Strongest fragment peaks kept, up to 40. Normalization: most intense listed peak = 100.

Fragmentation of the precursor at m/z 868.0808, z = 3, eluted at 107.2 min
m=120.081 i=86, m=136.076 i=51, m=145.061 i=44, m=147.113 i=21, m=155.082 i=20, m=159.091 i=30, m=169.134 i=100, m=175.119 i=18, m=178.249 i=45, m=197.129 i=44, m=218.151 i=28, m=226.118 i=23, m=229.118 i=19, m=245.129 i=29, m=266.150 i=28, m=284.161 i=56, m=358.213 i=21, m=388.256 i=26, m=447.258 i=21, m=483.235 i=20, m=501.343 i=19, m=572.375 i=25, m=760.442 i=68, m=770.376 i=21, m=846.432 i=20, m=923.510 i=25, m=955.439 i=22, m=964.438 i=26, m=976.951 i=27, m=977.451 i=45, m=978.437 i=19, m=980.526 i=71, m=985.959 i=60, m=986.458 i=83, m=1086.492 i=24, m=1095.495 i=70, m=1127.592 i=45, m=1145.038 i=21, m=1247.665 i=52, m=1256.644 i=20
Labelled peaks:
147.113	y1 +K
218.151	y2 +A
388.256	y4 +AV
501.343	y5 +L
572.375	y6 +A
760.442	y8 +GM
923.510	y9 +Y
980.526	y10 +G
1127.592	y11 +F
1256.644	y12 +E
155.082	b2 +GP
226.118	b3 +A
483.235	b5 +WA
770.376	b8 +SSL
120.081	immonium F
136.076	immonium Y
159.091	immonium W
First choice: GPAWASSLFEDNAEFGYGMALAVAK
Confidence: 99%
Modified residues: none | Elemental formula: C119H172N28O36S | Precursor error: -0.2 ppm | Intensity explained: 40% | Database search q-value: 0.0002 | Peptide ends: one end was not made by the enzyme | Residues whose order the peaks leave open: G1-P2, W4-A5, S6-L8, F9-A13, G18-M19, A22-V23

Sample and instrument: The specimen is from Moorella thermoacetica ATCC 39073. Protease for the digest: trypsin. How were the spectra acquired? On Orbitrap Fusion Lumos, using HCD.